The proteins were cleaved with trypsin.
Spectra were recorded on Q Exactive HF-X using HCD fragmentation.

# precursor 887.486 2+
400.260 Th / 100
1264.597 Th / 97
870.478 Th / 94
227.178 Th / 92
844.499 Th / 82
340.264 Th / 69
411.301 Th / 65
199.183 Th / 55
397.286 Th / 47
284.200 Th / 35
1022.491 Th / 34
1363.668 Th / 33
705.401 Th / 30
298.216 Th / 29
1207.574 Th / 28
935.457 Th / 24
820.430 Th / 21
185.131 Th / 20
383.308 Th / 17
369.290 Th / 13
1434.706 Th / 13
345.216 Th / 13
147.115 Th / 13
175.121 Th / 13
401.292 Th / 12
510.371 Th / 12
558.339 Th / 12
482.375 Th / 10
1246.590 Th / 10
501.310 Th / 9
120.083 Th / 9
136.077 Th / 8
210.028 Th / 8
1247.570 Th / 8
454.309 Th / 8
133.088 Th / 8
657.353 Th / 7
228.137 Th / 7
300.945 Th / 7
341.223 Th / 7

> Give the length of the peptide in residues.
Residue count: 18.

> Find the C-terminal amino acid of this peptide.
Lysine, K.

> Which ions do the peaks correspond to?
  147.115 y1
  400.260 y4
  501.310 y5
  705.401 y7
  820.430 y8
  935.457 y9
  1022.491 y10
  1207.574 y12
  1264.597 y13
  1363.668 y14
  1434.706 y15
  227.178 b2
  340.264 b3
  411.301 b4
  510.371 b5
  1246.590 y13-H2O
  1247.570 y13-NH3
  199.183 a2
  383.308 a4
  482.375 a5
  185.131 LA internal
  228.137 AVG internal
  284.200 LAV internal
  298.216 ILA internal
  341.223 LAVG internal
  397.286 ILAV internal
  120.083 immonium F

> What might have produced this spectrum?
LILAVGGQSN(+0.98)DFGTPGVK
Confidence in the match: 99%

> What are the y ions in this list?
y1, y4, y5, y7, y8, y9, y10, y12, y13, y14 and y15.